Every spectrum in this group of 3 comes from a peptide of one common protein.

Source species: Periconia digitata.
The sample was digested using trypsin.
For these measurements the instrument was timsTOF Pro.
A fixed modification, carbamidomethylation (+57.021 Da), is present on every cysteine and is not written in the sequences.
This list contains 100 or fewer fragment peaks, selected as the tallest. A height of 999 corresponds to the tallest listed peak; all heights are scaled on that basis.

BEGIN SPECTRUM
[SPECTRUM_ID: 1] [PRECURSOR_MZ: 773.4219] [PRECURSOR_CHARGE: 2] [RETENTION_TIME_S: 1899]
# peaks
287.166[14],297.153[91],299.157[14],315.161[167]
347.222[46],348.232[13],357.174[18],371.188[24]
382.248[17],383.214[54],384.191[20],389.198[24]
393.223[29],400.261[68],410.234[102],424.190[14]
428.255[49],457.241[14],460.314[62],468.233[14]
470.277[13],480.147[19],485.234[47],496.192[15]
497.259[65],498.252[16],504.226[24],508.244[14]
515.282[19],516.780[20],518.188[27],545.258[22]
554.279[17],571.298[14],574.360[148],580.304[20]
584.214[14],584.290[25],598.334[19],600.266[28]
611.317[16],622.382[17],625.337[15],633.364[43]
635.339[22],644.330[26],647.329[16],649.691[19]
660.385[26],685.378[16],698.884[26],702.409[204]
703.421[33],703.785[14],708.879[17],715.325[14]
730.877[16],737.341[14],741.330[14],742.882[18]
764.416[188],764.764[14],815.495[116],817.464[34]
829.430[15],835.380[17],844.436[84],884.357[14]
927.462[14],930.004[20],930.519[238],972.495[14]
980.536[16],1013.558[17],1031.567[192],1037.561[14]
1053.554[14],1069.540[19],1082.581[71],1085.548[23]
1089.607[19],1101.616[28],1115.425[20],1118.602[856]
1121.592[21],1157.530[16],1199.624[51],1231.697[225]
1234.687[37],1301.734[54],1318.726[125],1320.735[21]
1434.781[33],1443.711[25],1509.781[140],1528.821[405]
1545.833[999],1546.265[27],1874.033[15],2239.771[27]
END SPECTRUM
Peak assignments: 347.222 y(3)+ | 460.314 y(4)+ | 574.360 y(5)+ | 702.409 y(6)+ | 815.495 y(7)+ | 930.519 y(8)+ | 1031.567 y(9)+ | 1118.602 y(10)+ | 1231.697 y(11)+ | 1318.726 y(12)+ | 315.161 b(3)+ | 428.255 b(4)+ | 515.282 b(5)+ | 844.436 b(8)+ | 972.495 b(9)+ | 1199.624 b(11)+ | 685.378 y(6)-NH3+ | 1013.558 y(9)-H2O+ | 297.153 b(3)-H2O+ | 410.234 b(4)-H2O+ | 498.252 b(5)-NH3+ | 287.166 a(3)+ | 764.416 precursor-H2O++ | 1545.833 precursor+ | 357.174 internal DIQ
Peptide matches:
#1 INSISTDIQNLSIK 99%

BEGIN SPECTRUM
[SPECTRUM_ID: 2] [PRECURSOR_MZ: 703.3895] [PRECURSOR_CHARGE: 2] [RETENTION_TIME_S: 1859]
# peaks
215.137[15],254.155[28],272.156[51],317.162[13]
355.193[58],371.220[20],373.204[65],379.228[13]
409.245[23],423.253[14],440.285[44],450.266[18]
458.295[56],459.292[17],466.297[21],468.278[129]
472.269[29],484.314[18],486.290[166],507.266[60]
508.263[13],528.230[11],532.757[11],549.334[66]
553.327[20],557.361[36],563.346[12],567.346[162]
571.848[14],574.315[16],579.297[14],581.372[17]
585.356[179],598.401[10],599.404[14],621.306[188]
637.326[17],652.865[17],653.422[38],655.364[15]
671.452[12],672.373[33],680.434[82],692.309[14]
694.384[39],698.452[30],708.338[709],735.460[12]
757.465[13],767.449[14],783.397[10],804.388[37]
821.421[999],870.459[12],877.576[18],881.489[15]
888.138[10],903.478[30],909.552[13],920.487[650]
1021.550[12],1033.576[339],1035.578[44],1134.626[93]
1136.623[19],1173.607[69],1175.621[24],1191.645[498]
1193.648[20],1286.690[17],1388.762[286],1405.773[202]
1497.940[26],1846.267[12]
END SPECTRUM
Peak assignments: 507.266 y(4)+ | 621.306 y(5)+ | 708.338 y(6)+ | 821.421 y(7)+ | 920.487 y(8)+ | 1033.576 y(9)+ | 1134.626 y(10)+ | 1191.645 y(11)+ | 652.865 y(12)++ | 215.137 b(2)+ | 272.156 b(3)+ | 373.204 b(4)+ | 486.290 b(5)+ | 585.356 b(6)+ | 698.452 b(7)+ | 804.388 y(7)-NH3+ | 903.478 y(8)-NH3+ | 1286.690 y(12)-H2O+ | 355.193 b(4)-H2O+ | 468.278 b(5)-H2O+ | 567.346 b(6)-H2O+ | 680.434 b(7)-H2O+ | 767.449 b(8)-H2O+ | 881.489 b(9)-H2O+ | 458.295 a(5)+ | 557.361 a(6)+ | 694.384 precursor-H2O++ | 1405.773 precursor+
Peptide matches:
#1 TLGTLVLSNGQFR 99%

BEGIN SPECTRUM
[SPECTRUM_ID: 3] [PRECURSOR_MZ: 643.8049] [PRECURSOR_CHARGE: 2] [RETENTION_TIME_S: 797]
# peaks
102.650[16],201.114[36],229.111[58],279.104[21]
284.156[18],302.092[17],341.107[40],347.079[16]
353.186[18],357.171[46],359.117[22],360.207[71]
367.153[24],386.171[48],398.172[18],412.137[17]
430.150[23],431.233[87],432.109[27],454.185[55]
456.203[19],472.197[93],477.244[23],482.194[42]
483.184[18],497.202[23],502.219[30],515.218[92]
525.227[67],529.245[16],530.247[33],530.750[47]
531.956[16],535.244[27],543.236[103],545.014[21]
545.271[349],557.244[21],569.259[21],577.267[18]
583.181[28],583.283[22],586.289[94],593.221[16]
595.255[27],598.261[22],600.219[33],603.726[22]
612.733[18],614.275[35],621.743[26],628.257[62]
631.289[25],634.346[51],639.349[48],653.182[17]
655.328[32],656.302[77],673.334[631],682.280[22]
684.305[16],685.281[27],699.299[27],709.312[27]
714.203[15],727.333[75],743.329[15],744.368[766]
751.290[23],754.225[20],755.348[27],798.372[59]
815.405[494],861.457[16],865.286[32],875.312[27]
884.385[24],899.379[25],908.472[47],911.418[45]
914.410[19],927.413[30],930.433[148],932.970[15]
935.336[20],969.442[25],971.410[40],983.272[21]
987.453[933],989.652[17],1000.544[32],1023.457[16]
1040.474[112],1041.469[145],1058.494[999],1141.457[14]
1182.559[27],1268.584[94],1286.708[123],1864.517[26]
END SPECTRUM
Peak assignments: 431.233 y(4)+ | 545.271 y(5)+ | 673.334 y(6)+ | 744.368 y(7)+ | 815.405 y(8)+ | 930.433 y(9)+ | 987.453 y(10)+ | 1058.494 y(11)+ | 586.289 y(12)++ | 357.171 b(4)+ | 472.197 b(5)+ | 543.236 b(6)+ | 614.275 b(7)+ | 927.413 b(10)+ | 656.302 y(6)-NH3+ | 727.333 y(7)-NH3+ | 798.372 y(8)-NH3+ | 969.442 y(10)-H2O+ | 1040.474 y(11)-H2O+ | 1041.469 y(11)-NH3+ | 454.185 b(5)-H2O+ | 525.227 b(6)-H2O+
Peptide matches:
#1 DIAGDAAQNAANR 99%

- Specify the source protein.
  Uncharacterized protein (PDIGIT_LOCUS14105, A0A9W4USZ3).

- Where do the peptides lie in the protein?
  TLGTLVLSNGQFR (136-148), DIAGDAAQNAANR (160-172), INSISTDIQNLSIK (631-644).

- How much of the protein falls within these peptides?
  4% of the sequence (40 out of 900 residues).